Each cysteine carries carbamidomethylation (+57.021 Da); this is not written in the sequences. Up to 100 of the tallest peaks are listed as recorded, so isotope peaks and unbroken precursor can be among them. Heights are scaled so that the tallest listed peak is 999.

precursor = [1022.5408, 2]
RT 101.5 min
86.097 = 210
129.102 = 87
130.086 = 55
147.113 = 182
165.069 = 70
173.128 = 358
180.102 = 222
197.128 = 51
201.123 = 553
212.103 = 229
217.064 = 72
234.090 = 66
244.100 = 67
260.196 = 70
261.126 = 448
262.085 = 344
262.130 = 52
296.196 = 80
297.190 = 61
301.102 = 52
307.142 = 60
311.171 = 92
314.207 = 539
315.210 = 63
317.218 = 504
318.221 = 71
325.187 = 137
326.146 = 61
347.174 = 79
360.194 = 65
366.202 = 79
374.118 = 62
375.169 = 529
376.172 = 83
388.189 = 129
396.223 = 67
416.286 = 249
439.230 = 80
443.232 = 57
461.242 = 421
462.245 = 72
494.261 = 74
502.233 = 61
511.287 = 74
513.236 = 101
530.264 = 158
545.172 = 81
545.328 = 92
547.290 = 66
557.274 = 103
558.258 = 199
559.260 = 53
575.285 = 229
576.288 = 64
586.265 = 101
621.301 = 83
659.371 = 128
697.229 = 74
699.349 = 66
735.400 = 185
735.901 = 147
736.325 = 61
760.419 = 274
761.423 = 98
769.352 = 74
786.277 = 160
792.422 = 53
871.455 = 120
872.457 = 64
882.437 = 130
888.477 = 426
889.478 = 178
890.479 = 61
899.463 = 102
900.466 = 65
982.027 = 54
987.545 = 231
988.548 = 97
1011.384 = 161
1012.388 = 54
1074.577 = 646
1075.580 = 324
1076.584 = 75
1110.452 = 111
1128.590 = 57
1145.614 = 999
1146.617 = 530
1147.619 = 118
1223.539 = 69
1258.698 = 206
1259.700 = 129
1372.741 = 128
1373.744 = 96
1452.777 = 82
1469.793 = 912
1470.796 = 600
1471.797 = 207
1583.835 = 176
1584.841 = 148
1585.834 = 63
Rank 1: TVLM(ox)NPNIASVQTNEVGLK, 0.99
Formula: C87H150N24O30S | Calculated mass: 2043.0670 Da | Precursor error: +0.0 ppm | Matched intensity: 85%
Explained peaks: 86.097: L/I immonium, 129.102: y1-H2O, 130.086: y1-NH3, 147.113: y1, 173.128: a2, 201.123: b2, 212.103: internal-NP, 234.090: internal-M(ox)N-CO, 260.196: y2, 261.126: internal-LM(ox), 262.085: internal-M(ox)N, 262.130: internal-LM(ox) 13C, 296.196: b3-H2O, 314.207: b3, 315.210: b3 13C, 317.218: y3, 318.221: y3 13C, 325.187: internal-PNI, 326.146: internal-NPN, 360.194: internal-VLM(ox), 375.169: internal-LM(ox)N, 376.172: internal-LM(ox)N 13C, 396.223: internal-PNIA, 416.286: y4, 439.230: internal-NPNI, 443.232: b4-H2O, 461.242: b4, 462.245: b4 13C, 511.287: b5-CH4SO, 545.328: y5, 547.290: a5, 557.274: b5-H2O, 558.258: b5-NH3, 559.260: b5-NH3 13C, 575.285: b5, 576.288: b5 13C, 659.371: y6, 735.400: y14++, 735.901: y14++ 13C, 760.419: y7, 761.423: y7 13C, 769.352: b7-NH3, 792.422: y15++, 871.455: y8-NH3, 872.457: y8-NH3 13C, 882.437: b8-NH3, 888.477: y8, 889.478: y8 13C, 890.479: y8 13C2, 899.463: b8, 900.466: b8 13C, 987.545: y9, 988.548: y9 13C, 1074.577: y10, 1075.580: y10 13C, 1076.584: y10 13C2, 1128.590: y11-NH3, 1145.614: y11, 1146.617: y11 13C, 1147.619: y11 13C2, 1258.698: y12, 1259.700: y12 13C, 1372.741: y13, 1373.744: y13 13C, 1452.777: y14-NH3, 1469.793: y14, 1470.796: y14 13C, 1471.797: y14 13C2, 1583.835: y15, 1584.841: y15 13C, 1585.834: y15 13C2

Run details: Material from Homo sapiens was analysed. Sample details: material: liver tissue; extract: insoluble fraction (RIPA pellet re-extraction). Protease: trypsin. Tandem mass spectra were obtained on Q Exactive Plus by means of HCD fragmentation.